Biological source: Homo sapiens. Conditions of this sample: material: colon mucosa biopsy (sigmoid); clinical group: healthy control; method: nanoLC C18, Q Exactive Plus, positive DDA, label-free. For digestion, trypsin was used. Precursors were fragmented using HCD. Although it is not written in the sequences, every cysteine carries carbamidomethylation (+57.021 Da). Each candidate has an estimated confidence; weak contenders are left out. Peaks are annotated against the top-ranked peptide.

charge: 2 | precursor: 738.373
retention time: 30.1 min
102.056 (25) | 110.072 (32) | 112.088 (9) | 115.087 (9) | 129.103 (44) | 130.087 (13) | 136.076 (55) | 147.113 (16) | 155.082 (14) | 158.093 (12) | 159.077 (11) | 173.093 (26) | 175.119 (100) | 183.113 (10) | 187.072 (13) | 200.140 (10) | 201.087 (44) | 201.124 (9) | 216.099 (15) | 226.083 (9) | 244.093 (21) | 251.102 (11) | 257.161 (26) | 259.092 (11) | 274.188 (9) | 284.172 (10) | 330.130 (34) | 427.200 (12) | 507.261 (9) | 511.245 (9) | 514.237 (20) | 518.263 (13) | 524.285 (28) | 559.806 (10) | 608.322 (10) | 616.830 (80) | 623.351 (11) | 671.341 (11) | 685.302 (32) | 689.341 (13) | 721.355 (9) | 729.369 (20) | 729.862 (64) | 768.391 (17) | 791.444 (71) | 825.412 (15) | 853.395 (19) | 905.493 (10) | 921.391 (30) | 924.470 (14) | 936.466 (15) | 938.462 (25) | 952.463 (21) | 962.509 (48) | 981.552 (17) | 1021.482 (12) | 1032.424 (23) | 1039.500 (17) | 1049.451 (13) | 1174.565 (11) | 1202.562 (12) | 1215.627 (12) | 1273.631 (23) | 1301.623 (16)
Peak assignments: 175.119 (y1 +R); 274.188 (y2 +V); 524.285 (y4 +SY); 623.351 (y5 +V); 791.444 (y7 +PA); 905.493 (y8 +N); 962.509 (y9 +G); 559.806 (y10 2+ +R); 616.830 (y11 2+ +N); 244.093 (b2 +NQ[Deamidated]); 514.237 (b4 +NR); 685.302 (b6 +GN); 853.395 (b8 +PA); 427.200 (b8 2+); 952.463 (b9 +V); 1039.500 (b10 +S); 1202.562 (b11 +Y); 1301.623 (b12 +V); 158.093 (y1-NH3); 257.161 (y2-NH3); 507.261 (y4-NH3); 1215.627 (y11-NH3); 608.322 (y11-NH3 2+); 226.083 (b2-H2O); 1021.482 (b10-H2O); 511.245 (b10-H2O 2+); 216.099 (a2); 924.470 (a9); 1174.565 (a11); 1273.631 (a12); 729.369 (precursor-H2O 2+); 729.862 (precursor-NH3 2+); 251.102 (internal-SY); 518.263 (internal-PAVSY); 112.088 (Imm-R-NH3); 136.076 (Imm-Y)
Potential peptides:
* NQ[Deamidated]NRGNPAVSYVR (65%)
* N[Deamidated]QNRGNPAVSYVR (30%)
Protein: IgGFc-binding protein (FCGBP, Q9Y6R7); Species: Homo sapiens; Observed mass: 1474.731 Da